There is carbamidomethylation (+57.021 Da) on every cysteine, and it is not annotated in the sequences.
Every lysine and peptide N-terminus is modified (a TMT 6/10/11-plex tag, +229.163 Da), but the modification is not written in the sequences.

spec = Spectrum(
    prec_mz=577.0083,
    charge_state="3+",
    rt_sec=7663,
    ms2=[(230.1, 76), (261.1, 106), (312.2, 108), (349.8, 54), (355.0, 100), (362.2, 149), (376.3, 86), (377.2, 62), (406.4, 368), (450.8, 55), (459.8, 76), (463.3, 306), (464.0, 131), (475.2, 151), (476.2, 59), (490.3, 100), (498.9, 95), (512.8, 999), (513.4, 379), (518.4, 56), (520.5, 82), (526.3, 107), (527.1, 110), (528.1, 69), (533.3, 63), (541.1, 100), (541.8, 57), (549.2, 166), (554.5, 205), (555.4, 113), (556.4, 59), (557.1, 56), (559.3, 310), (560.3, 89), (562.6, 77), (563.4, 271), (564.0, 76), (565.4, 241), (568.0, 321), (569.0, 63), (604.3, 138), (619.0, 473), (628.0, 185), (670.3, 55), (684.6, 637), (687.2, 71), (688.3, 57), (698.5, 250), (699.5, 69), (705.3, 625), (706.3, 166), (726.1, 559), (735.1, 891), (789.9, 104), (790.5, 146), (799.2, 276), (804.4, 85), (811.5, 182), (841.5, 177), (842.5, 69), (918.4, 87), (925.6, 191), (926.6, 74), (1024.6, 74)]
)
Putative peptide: IIELLNVTELTQN - 0.90
PTMs: only the fixed ones | Formula: C74[13C]4H134N17[15N]O25 | Precursor mass error: +9.2 ppm | Bonds covered: 9 of 12 | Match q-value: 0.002 | Protein match: Signal transducer and activator of transcription 1-alpha/beta (STAT1, P42224) | Organism: Homo sapiens | Measured neutral mass: 1728.003 Da | Termini: one end was not made by the enzyme | Order not fixed by the main ion series: I1-L4
Fragment assignments:
m/z 512.8: b7++
m/z 735.1: b11++
m/z 684.6: b10++
m/z 705.3: y6+
m/z 726.1: b11-H2O++
m/z 619.0: b9-H2O++
m/z 406.4: b5++
m/z 463.3: b6++
m/z 799.2: b12++
m/z 563.4: b8++
m/z 698.5: b4+
m/z 554.5: b8-H2O++
m/z 925.6: b6+
m/z 628.0: b9++
m/z 811.5: b5+
m/z 706.3: y6+ 13C
m/z 475.2: y4+
m/z 362.2: y3+
m/z 604.3: y5+
m/z 261.1: y2+
m/z 918.4: y8+
m/z 804.4: y7+
m/z 1024.6: b7+
m/z 926.6: b6+ 13C
m/z 699.5: b4+ 13C
m/z 476.2: y4+ 13C

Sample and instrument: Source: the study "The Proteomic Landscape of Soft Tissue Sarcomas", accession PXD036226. Sample from Homo sapiens. Conditions of this sample: material: formalin-fixed paraffin-embedded tumour tissue; clinical group: soft tissue sarcoma; mixed: 10 sarcoma patient samples plus pooled reference; fraction: high-pH fraction 05. The enzyme used for digestion was trypsin. Spectra were recorded on Orbitrap Fusion Lumos using CID fragmentation. Fragment tolerance: 0.5 m/z.